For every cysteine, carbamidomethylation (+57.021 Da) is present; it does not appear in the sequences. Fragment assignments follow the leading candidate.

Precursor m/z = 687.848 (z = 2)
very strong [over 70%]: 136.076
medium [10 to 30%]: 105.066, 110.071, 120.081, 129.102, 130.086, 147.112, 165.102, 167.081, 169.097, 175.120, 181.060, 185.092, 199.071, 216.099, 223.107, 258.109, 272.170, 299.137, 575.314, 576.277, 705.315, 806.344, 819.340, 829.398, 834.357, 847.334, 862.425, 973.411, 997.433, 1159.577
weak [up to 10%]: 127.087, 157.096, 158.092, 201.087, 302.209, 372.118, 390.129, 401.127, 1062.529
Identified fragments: 129.10 is y1-H2O, 130.09 is y1-NH3, 147.11 is y1, 199.07 is b2-NH3, 216.10 is b2, 575.31 is y5, 862.43 is y8, 1062.53 is y10, 1159.58 is y11
Top candidate: SQPSLSAETQAQK
Probability: 0.90
Not ruled out: -
Modified residues: none; Bond coverage: 5 of 12; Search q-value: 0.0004; Neutral mass: 1373.681 Da; Stretches of unproven order: S1-Q2, S4-L5, S6-E8, T9-Q12

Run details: Organism: Phaeodactylum tricornutum. Conditions of this sample: strain: Pt1 CCMP2561; material: cells; time: 7 days. Cleaved with trypsin. How were the spectra acquired? On Q Exactive HF, using HCD.